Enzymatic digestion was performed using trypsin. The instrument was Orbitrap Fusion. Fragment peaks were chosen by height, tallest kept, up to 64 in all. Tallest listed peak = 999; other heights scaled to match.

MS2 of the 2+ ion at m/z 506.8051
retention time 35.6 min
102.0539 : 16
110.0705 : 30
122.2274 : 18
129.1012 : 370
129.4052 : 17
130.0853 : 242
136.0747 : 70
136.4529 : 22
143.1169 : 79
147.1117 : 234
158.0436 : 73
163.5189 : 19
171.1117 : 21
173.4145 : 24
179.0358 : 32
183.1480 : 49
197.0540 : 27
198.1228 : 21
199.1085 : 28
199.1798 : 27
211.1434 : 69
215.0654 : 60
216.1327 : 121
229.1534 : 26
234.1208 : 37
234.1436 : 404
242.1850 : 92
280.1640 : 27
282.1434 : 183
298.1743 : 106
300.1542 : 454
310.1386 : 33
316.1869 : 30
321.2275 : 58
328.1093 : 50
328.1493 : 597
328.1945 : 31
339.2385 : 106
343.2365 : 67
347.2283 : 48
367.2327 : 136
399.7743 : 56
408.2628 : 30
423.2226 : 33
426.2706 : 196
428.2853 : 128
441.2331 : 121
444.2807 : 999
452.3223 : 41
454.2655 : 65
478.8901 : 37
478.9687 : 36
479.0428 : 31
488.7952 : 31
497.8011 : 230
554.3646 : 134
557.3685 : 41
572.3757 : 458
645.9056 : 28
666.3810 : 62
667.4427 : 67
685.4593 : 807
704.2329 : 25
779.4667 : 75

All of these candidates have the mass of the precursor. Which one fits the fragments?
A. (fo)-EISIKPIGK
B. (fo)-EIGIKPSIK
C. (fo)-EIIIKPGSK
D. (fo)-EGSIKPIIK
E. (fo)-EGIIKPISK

E

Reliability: 0.90
Fragment annotation:
  147.11 y1
  234.14 y2
  347.23 y3
  444.28 y4
  572.38 y5
  685.46 y6
  343.24 y6++
  399.77 y7++
  428.29 y8++
  158.04 b1
  215.07 b2
  328.15 b3
  441.23 b4
  666.38 b6
  779.47 b7
  129.10 y1-H2O
  130.09 y1-NH3
  216.13 y2-H2O
  426.27 y4-H2O
  554.36 y5-H2O
  667.44 y6-H2O
  197.05 b2-H2O
  310.14 b3-H2O
  423.22 b4-H2O
  300.15 a3
  497.80 precursor-H2O++
  143.12 int. GI-CO
  171.11 int. GI
  183.15 int. PI-CO
  211.14 int. PI
  242.19 int. IK
  280.16 int. PIS-H2O
  298.17 int. PIS
  339.24 int. IKP
  452.32 int. IIKP
  102.05 imm E